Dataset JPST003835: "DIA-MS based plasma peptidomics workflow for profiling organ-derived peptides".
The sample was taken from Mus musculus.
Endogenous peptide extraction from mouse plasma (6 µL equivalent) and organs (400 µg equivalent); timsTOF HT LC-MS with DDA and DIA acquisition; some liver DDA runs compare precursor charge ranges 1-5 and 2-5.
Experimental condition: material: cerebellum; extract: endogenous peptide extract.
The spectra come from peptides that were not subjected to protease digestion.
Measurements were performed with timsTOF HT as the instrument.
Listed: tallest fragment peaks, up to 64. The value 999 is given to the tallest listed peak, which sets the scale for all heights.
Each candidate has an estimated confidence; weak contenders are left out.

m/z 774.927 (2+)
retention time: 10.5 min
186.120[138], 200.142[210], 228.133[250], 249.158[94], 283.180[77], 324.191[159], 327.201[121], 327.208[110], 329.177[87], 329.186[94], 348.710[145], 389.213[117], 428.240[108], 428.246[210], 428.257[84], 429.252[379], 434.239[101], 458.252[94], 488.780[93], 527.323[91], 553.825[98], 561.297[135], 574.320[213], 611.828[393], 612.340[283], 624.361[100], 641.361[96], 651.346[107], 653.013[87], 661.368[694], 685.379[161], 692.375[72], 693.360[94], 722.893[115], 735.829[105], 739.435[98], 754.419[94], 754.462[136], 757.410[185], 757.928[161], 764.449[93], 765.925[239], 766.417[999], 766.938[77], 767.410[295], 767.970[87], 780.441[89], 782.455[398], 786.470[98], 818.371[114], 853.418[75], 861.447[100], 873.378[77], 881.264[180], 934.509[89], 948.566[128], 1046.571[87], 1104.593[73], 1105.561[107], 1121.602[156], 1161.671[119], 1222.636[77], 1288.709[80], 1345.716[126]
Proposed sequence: NIVTPRTPPPSQGKG, probability 0.99
Calculated mass: 1547.8420 Da
Intensity explained: 47%
Bonds covered: 8 of 14
Protein match: Myelin basic protein (Mbp, P04370)
Measured neutral mass: 1547.839 Da
Residues the ladder does not order: N1-I2, P5-T7, P10-S11, K14-G15
What each peak is:
- a2, 200.142
- b2, 228.133
- b3, 327.201
- y4, 389.213
- b4, 428.246
- b9^2, 488.780
- y11^2, 561.297
- y12^2, 611.828
- y13^2, 661.368
- b7-18, 764.449
- precursor-18^2, 765.925
- precursor-17^2, 766.417
- y8, 767.410
- b7, 782.455
- y11-17, 1104.593
- y11, 1121.602
- y12, 1222.636
- b12, 1288.709
- b13, 1345.716